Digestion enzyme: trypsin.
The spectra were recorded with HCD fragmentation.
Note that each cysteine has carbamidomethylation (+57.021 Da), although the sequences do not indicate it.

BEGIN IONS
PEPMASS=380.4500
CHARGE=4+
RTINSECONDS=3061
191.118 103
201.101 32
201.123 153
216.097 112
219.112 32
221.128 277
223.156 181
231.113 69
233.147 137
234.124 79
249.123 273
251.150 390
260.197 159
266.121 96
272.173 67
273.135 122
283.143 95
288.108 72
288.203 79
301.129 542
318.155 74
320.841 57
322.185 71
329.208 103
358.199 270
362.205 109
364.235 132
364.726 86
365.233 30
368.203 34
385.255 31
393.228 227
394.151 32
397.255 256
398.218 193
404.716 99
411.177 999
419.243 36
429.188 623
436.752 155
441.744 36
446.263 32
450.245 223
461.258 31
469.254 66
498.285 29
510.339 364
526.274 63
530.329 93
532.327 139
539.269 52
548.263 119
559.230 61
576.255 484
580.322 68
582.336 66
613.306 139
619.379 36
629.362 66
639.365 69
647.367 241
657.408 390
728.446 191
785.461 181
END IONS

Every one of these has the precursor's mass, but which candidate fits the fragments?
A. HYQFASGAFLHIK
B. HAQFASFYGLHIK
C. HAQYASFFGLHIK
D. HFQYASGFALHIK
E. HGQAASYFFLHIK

The answer is HYQFASGAFLHIK, option A. Matches among the b and y ions: 12 for A, 4 for B, 3 for C, 8 for D and 5 for E.

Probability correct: 99%
Identified fragments: FA-CO internal at 191.12 | ASG internal at 216.10 | FA internal at 219.11 | LH-CO internal at 223.16 | LH internal at 251.15 | y2 at 260.20 | a2 at 273.14 | b2 at 301.13 | y5++ at 329.21 | LHI internal at 364.24 | y6++ at 364.73 | y3 at 397.26 | FLH internal at 398.22 | b3-H2O at 411.18 | b3 at 429.19 | y8++ at 436.75 | AFLH internal at 469.25 | y4 at 510.34 | a4 at 548.26 | b4-NH3 at 559.23 | b4 at 576.26 | y5 at 657.41 | y6 at 728.45 | y7 at 785.46